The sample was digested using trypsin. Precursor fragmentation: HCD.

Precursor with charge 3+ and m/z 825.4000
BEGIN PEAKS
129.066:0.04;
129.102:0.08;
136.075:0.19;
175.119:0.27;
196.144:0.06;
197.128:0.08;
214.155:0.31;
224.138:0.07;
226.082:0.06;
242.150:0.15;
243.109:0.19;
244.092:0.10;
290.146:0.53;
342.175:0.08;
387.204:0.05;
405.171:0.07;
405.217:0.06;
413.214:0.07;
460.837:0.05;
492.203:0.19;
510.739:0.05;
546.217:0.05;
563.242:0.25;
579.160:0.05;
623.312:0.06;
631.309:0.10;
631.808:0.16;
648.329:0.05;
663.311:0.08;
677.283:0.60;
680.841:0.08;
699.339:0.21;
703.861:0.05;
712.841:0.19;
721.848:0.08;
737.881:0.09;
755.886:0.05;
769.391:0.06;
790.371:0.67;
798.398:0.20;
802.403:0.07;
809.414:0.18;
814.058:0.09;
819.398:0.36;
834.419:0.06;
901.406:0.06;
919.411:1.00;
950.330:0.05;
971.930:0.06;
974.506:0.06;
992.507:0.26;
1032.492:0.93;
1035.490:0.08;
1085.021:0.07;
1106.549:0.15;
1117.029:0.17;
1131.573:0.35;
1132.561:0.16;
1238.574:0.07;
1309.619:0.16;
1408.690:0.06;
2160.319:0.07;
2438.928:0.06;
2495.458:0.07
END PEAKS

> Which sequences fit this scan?
QLYKDKEFGSM[Oxidation]VLELNASDDR (0.99)

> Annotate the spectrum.
175.119 y1; 290.146 y2; 405.171 y3; 492.203 y4; 563.242 y5; 677.283 y6; 790.371 y7; 919.411 y8; 1032.492 y9; 1131.573 y10; 1035.490 y18 2+; 1117.029 y19 2+; 242.150 b2; 405.217 b3; 648.329 b5; 721.848 b12 2+; 546.217 y5-NH3; 901.406 y8-H2O; 1085.021 y19-CH4SO 2+; 224.138 b2-H2O; 387.204 b3-H2O; 631.309 b5-NH3; 663.311 b11-H2O 2+; 712.841 b12-H2O 2+; 769.391 b13-H2O 2+; 214.155 a2; 819.398 prec-H2O 3+; 136.075 Y immonium

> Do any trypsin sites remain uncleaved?
The peptide has 2, after K4 and K6.

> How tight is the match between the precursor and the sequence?
Computed m/z 825.4004, giving -0.5 ppm error.